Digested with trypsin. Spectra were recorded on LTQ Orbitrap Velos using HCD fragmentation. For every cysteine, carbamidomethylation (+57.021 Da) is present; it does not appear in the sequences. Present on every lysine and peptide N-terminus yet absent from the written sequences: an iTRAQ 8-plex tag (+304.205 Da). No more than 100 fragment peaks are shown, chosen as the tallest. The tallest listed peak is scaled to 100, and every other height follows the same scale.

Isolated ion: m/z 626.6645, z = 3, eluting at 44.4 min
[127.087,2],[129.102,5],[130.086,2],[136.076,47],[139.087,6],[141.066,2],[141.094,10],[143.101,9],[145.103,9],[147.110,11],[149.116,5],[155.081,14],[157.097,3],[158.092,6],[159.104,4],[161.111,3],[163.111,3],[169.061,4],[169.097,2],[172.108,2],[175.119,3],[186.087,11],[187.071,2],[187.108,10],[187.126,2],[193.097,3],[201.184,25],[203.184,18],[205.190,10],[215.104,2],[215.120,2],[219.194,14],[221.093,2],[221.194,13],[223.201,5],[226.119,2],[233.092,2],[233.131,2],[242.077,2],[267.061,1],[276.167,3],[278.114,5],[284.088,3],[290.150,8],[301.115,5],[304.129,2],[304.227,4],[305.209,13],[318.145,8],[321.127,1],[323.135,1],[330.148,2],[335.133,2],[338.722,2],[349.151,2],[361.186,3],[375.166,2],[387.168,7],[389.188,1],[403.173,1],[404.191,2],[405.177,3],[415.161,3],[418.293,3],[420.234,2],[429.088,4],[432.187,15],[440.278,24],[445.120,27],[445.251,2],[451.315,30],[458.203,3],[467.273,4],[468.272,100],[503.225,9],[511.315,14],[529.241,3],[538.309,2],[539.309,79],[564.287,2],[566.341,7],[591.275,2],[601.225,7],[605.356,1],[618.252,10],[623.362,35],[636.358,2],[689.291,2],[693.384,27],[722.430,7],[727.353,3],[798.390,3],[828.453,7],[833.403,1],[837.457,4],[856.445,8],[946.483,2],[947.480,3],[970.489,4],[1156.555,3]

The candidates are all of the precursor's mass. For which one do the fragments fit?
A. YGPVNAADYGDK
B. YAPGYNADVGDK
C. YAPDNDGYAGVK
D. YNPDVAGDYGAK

Result: B, YAPGYNADVGDK. Matched b and y fragment ions: 4 for A, 12 for B, 5 for C and 2 for D.

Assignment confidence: 99%
Peak identities:
mz,ion
127.087,PG-CO internal
129.102,VG-CO internal
136.076,imm Y
155.081,PG internal
157.097,VG internal
158.092,NA-CO internal
169.097,AP internal
186.087,NA internal
187.071,AD internal
187.108,DV-CO internal
193.097,GY-CO internal
215.104,DV internal
221.093,GY internal
226.119,APG internal
278.114,YN internal
301.115,NAD internal
305.209,whole tag
318.145,PGY internal
335.133,GYN internal
349.151,YNA internal
432.187,PGYN internal
440.278,a1
451.315,y1
468.272,b1
503.225,PGYNA internal
511.315,a2
539.309,b2
566.341,y2
605.356,y3-H2O
618.252,PGYNAD internal
623.362,y3
636.358,b3
693.384,b4
722.430,y4
828.453,a5
837.457,y5
856.445,b5
970.489,b6
1156.555,b8